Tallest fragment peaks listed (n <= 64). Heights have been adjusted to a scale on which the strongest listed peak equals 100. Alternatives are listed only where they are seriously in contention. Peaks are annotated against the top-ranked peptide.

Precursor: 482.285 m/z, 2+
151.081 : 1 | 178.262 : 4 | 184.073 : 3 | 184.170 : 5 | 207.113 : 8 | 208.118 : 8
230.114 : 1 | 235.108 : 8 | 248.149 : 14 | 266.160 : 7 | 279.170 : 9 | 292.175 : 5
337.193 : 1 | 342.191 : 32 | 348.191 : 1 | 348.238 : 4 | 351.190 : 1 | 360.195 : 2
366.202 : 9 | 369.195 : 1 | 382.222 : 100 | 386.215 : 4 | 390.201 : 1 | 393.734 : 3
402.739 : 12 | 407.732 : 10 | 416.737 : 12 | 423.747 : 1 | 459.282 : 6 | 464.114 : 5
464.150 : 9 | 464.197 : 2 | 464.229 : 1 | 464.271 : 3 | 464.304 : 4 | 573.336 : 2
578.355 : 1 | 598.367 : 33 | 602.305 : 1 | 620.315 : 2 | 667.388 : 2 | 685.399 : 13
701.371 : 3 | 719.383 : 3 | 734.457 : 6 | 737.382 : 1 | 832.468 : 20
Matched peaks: 279.170 y2 +FI, 366.202 y3 +S, 578.355 y5 +VI, 734.457 y6 +R, 230.114 b2 +TQ, 386.215 b3 +R, 598.367 b5 +VI, 685.399 b6 +S, 832.468 b7 +F, 416.737 b7^2, 348.191 y3-H2O, 667.388 b6-H2O, 407.732 b7-H2O^2
Top candidate: TQRVISFI (prob. 0.99)
Explained intensity: 32%
Source protein: Cytoplasmic dynein 1 heavy chain 1 (DYNC1H1, Q14204)
Protein positions: 2676-2683
Residues the ladder does not order: T1-Q2, V4-I5

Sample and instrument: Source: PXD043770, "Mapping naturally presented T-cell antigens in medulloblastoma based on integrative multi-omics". The sample was taken from Homo sapiens. Immunopeptidomics atlas of medulloblastoma: HLA class I and class II peptides were immunoprecipitated from tumors of patients and sequenced by LC-MS/MS to find tumor-associated antigens, compared against a benign immunopeptidome database and integrated with transcriptomic and epigenetic data. Each tumor gives HLA class I and, for some, class II eluates, often with repeated injections. The sample: material: brain tumor tissue; clinical group: medulloblastoma; extract: HLA class I immunoprecipitation (W6/32). Measurement was carried out with no protease digestion. Fragmentation: CID; instrument: Orbitrap Fusion Lumos.